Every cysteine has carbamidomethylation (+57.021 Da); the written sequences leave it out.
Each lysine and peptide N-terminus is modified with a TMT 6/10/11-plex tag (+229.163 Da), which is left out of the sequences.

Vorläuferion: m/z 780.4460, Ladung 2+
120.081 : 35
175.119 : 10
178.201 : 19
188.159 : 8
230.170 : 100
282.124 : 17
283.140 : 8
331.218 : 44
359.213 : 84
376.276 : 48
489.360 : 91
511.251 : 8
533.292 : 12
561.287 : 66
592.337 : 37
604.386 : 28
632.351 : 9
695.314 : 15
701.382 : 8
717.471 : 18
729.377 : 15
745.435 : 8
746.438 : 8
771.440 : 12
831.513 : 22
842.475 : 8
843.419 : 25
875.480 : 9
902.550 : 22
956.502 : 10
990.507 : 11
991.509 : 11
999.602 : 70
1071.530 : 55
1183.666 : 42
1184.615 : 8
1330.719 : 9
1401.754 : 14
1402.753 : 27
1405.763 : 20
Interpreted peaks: 230.170 is whole tag; 283.140 is internal PAN; 331.218 is a1; 359.213 is b1; 376.276 is y1; 489.360 is y2; 511.251 is internal PANLD; 533.292 is a2; 561.287 is b2; 592.337 is y8-H2O^2; 604.386 is y3; 701.382 is a4; 717.471 is y4; 729.377 is b4; 771.440 is precursor-H2O^2; 831.513 is y5; 843.419 is b5; 902.550 is y6; 956.502 is b6; 999.602 is y7; 1071.530 is b7; 1183.666 is y8-H2O; 1184.615 is b8
First choice: EW(ox)PANLDLK
Certainty: 90%
Also possible: n/a
Calculated monoisotopic mass: 1558.8761 Da | Precursor mass error: +0.9 ppm | Bond coverage: 8 of 8 | Species: Mus musculus | Order taken from the database: none

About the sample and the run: The origin of the sample is Mus musculus. Sample conditions: run type: fraction series; material: liver; genotype: Hlcs floxed; time: 24 h fasted; tmt mix: eGFP-injected control and iCre-injected Hlcs liver knockout; fraction: 6. Peptides were generated by digestion with trypsin. Fragmentation was carried out by HCD, with Orbitrap Fusion Lumos as the instrument.